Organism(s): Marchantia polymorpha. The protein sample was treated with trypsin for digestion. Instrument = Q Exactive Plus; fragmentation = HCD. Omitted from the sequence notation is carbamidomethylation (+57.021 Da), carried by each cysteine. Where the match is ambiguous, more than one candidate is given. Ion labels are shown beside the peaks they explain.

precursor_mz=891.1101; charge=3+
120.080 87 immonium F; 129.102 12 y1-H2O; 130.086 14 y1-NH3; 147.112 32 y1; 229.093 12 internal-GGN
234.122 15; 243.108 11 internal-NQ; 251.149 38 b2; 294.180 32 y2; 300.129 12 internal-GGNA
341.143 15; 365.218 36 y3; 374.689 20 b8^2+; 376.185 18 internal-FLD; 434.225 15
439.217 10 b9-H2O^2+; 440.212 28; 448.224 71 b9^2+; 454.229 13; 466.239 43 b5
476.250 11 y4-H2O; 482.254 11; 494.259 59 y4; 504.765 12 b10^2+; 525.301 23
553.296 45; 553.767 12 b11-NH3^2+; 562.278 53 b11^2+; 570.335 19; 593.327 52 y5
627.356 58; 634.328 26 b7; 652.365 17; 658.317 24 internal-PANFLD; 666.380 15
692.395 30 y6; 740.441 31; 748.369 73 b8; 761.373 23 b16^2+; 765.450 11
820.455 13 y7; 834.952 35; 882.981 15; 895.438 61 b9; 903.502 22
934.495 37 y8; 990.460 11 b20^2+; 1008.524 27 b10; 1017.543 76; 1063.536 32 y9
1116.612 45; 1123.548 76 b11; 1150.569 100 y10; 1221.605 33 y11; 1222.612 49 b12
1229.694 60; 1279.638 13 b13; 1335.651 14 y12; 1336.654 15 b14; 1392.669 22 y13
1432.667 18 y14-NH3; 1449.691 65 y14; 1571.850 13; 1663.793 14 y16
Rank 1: LHGGTPANFLDVGGNASENQVVEAFK (near certain)
Elemental formula: C117H179N33O39
Monoisotopic mass: 2670.3038 Da
Mass error: +1.7 ppm
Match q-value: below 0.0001
Stretches of unproven order: L1-H2, G3-T5, P6-A7
Further peaks fit a co-eluting peptide: IPENVLVNYIGPAQVR [z=2] - b4 454.229, b5 553.296, y5 570.335, y6 627.356, b6 666.380, y7 740.441, b7 765.450, y8 903.502, y9 1017.543, y10 1116.612, y11 1229.694, y14 1571.850